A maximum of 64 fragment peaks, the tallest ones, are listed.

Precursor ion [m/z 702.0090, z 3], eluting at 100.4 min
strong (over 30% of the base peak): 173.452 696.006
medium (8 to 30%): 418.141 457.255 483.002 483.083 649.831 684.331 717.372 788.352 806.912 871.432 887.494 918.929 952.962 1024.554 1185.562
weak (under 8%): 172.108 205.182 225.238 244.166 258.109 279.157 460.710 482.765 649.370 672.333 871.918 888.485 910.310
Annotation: 887.494 y8, 1024.554 y9 +H, 1185.562 y10 +C[Carboxymethyl], 649.831 y11++ +I, 806.912 y14++ +SNL, 871.432 y15++ +E, 952.962 y16++ +Y, 788.352 b7-H2O, 172.108 a2, 696.006 precursor-H2O+++
Likeliest peptide: QAYESNLIC[Carboxymethyl]HGLQLEATR (good)
Elemental formula: C89H142N26O31S; Theoretical neutral mass: 2103.0055 Da; Precursor mass error: -0.2 ppm; Species: Mus musculus; Observed mass: 2103.005 Da; Order taken from the database: Q1-A2, S5-L7, G11-R18

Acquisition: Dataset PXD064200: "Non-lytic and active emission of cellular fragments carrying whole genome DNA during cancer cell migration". The sample was prepared from Mus musculus. Proteins were proteolysed with trypsin. Measured on Orbitrap Fusion.